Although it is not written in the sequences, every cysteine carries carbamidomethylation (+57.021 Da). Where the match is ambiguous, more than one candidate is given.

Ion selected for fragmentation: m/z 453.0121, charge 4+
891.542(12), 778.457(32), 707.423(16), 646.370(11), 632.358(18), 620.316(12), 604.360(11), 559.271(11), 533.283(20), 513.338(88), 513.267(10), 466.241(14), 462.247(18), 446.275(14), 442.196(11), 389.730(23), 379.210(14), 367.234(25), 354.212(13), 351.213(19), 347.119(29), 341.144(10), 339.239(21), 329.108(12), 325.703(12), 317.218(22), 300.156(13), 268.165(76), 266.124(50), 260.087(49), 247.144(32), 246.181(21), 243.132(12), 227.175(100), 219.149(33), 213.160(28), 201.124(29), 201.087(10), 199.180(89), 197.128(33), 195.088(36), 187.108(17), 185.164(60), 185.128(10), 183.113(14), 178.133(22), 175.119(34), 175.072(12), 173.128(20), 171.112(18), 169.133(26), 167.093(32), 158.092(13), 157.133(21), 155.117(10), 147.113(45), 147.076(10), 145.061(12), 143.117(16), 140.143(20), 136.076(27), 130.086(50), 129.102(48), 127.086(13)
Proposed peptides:
1. LSSGDVFVILAGHPVAVK	0.99
Elemental formula: C84H137N21O23; Theoretical neutral mass: 1808.0196 Da; Precursor mass error: -0.2 ppm; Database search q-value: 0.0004; Order not fixed by the main ion series: L1-S2, S3-V6, F7-I9, P14-V15
Assigned peaks: 129.102 y1-H2O, 130.086 y1-NH3, 147.113 y1, 173.128 a2, 183.113 b2-H2O, 201.124 b2, 246.181 y2, 260.087 SGD internal, 266.124 AGH internal, 268.165 PVA internal, 317.218 y3, 325.703 y6^2, 347.119 SSGD internal, 354.212 y7^2, 367.234 PVAV internal, 379.210 LAGH internal, 389.730 y8^2, 442.196 b5-H2O, 446.275 y9^2, 513.338 y5, 559.271 b6, 707.423 y7, 778.457 y8, 891.542 y9

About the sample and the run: Digestion: trypsin. The peptide ions were fragmented by HCD.